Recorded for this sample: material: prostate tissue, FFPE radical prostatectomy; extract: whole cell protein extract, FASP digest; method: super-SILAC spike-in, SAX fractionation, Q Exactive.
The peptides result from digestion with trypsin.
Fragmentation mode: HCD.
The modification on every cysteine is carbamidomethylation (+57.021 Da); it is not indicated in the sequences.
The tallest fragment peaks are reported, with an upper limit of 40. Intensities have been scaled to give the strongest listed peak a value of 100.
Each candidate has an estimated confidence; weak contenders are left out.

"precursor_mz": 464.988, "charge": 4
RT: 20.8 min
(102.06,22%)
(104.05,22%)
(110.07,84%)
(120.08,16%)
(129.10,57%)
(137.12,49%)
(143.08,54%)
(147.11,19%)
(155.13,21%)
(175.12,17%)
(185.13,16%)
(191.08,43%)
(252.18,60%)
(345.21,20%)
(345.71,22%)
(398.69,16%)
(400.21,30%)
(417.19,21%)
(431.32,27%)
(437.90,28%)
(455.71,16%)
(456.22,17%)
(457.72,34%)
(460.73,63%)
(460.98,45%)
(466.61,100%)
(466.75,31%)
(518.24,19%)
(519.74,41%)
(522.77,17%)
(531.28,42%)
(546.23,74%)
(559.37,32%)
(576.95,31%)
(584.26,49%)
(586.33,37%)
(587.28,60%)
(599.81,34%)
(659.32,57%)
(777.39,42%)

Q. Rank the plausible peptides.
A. RMEELHNQEMQKRK
Certainty: very high

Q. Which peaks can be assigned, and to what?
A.
y1: 147.11
y3: 431.32
y4: 559.37
y5++: 345.71
y8++: 531.28
y9++: 599.81
y9+++: 400.21
y10+++: 437.90
b3: 417.19
b4: 546.23
b5: 659.32
b6++: 398.69
b7++: 455.71
b8++: 519.74
b9++: 584.26
y1-H2O: 129.10
y8-NH3++: 522.77
a4: 518.24
p-NH3++++: 460.73
E immonium: 102.06
M immonium: 104.05
H immonium: 110.07
p-NH3++++ iso1: 460.98